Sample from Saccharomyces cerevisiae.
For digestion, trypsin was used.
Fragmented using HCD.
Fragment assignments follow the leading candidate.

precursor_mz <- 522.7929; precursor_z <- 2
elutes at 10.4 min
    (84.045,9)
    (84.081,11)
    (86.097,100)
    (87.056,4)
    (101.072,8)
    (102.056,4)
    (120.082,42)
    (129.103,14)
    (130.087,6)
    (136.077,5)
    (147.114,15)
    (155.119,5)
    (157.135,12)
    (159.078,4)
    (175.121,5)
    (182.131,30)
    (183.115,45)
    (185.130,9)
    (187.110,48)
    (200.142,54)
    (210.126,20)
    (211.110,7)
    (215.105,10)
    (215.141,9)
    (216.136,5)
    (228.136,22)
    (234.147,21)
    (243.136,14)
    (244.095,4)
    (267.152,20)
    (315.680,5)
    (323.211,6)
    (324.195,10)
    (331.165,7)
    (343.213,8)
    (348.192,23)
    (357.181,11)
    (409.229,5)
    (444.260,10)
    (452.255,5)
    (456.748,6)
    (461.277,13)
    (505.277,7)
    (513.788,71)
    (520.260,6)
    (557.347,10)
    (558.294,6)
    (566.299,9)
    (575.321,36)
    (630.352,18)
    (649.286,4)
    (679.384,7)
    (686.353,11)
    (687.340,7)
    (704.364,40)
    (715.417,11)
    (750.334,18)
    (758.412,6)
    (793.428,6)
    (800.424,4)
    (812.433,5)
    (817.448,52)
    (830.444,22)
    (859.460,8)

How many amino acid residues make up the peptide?
Length: 9 residues.

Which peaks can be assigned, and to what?
147.114 (y1 +K); 234.147 (y2 +S); 348.192 (y3 +N); 461.277 (y4 +L); 575.321 (y5 +N); 704.364 (y6 +E); 817.448 (y7 +L); 409.229 (y7(2+)); 228.136 (b2 +QV); 129.103 (y1-18); 130.087 (y1-17); 216.136 (y2-18); 331.165 (y3-17); 558.294 (y5-17); 686.353 (y6-18); 687.340 (y6-17); 800.424 (y7-17); 210.126 (b2-18); 211.110 (b2-17); 323.211 (b3-18); 324.195 (b3-17); 452.255 (b4-18); 566.299 (b5-18); 679.384 (b6-18); 793.428 (b7-18); 101.072 (a1); 200.142 (a2); 513.788 (precursor-18(2+)); 215.141 (int. LE-28); 243.136 (int. LE); 244.095 (int. EN); 357.181 (int. LEN); 84.045 (imm(E-18)); 84.081 (imm(K-17)); 86.097 (imm(L/I)); 87.056 (imm(N)); 102.056 (imm(E))

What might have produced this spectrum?
QVLENLNSK
Certainty: 99%
Alternatives: none

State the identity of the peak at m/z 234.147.
The signal at m/z 234.147 is annotated y2: the last 2 residues (SK), charge 1+.